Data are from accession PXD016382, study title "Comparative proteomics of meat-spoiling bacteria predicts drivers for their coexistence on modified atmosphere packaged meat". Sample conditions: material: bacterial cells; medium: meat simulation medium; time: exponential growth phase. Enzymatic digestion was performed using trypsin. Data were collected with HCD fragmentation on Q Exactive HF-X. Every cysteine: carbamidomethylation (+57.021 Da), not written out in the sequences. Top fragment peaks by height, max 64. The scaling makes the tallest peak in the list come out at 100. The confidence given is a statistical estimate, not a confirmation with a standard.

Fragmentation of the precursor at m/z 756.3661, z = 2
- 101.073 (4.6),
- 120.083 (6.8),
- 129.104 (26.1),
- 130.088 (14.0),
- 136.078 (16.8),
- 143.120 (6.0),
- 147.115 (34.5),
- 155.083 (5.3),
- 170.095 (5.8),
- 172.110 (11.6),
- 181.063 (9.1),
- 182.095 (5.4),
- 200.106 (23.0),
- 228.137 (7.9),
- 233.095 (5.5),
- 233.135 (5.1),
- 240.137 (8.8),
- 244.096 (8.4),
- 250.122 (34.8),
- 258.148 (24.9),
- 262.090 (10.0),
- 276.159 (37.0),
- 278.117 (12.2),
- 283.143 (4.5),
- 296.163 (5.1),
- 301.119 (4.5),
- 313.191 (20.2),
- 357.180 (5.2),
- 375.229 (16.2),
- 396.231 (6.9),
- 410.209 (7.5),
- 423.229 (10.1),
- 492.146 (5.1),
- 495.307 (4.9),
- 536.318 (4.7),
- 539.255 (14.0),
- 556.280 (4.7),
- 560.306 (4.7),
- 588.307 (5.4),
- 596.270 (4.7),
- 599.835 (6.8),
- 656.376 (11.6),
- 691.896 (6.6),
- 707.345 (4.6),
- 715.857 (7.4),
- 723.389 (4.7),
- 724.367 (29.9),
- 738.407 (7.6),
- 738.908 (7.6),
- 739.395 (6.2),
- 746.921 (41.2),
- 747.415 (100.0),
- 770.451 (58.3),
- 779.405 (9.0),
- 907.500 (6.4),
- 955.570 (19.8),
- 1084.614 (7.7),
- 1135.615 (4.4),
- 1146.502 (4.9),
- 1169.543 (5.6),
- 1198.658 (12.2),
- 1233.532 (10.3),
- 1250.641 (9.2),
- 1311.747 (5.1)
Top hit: NM[Oxidation]DDLKNELFEK
Confidence: 99%
Mods: oxidation on M2
Elemental formula: C64H102N16O24S
Calculated monoisotopic mass: 1510.6974 Da
Precursor error: +13.4 ppm
Matched intensity: 28%
Bond coverage: 9 of 11
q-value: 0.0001
Measured neutral mass: 1510.718 Da
Order not shown by the fragments: N1-M2, N7-E8
Annotation:
147.115: y1
276.159: y2
423.229: y3
536.318: y4
779.405: y6
907.500: y7
1135.615: y9
1250.641: y10
262.090: b2
492.146: b4
129.104: y1-18
130.088: y1-17
258.148: y2-18
724.367: precursor-64^2+
357.180: int NEL
120.083: imm. F